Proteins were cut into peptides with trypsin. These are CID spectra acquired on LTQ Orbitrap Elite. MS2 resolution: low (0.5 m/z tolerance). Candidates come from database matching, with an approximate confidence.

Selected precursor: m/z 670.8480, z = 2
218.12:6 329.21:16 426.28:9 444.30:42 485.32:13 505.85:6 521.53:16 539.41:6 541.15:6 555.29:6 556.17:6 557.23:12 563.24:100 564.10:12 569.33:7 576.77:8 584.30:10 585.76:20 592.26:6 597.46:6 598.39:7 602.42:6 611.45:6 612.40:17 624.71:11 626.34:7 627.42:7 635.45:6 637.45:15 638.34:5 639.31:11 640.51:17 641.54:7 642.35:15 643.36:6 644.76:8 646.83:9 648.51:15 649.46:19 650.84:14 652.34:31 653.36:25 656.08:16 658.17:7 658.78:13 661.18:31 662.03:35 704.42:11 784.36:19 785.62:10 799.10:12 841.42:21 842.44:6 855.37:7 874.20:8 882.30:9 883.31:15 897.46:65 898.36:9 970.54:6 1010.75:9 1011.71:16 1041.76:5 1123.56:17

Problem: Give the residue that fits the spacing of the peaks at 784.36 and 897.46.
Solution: gap=113.10; residue=leucine or isoleucine (L/I); residue mass=113.08

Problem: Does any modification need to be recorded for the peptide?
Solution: No, nothing to report.

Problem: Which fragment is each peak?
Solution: 218.12 y2, 444.30 y4, 557.23 y5, 704.42 y6, 841.42 y7, 970.54 y8, 521.53 y9²⁺, 585.76 y10²⁺, 642.35 y11²⁺, 637.45 b6, 784.36 b7, 897.46 b8, 1123.56 b10, 329.21 y3-H2O, 426.28 y4-H2O, 539.41 y5-H2O, 662.03 precursor-H2O²⁺, 638.34 b6 isotope, 842.44 y7 isotope, 898.36 b8 isotope

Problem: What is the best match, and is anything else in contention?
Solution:
1. GLEAEHFIPEAK (99%)

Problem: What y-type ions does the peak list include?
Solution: y2, y4, y5, y6, y7, y8, y9, y10 and y11.

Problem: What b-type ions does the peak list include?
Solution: b6, b7, b8 and b10.

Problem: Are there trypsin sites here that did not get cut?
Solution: Zero.

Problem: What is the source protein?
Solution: Uncharacterized protein (BAE27_10640, A0A1E7YSI4), residues 89 to 100.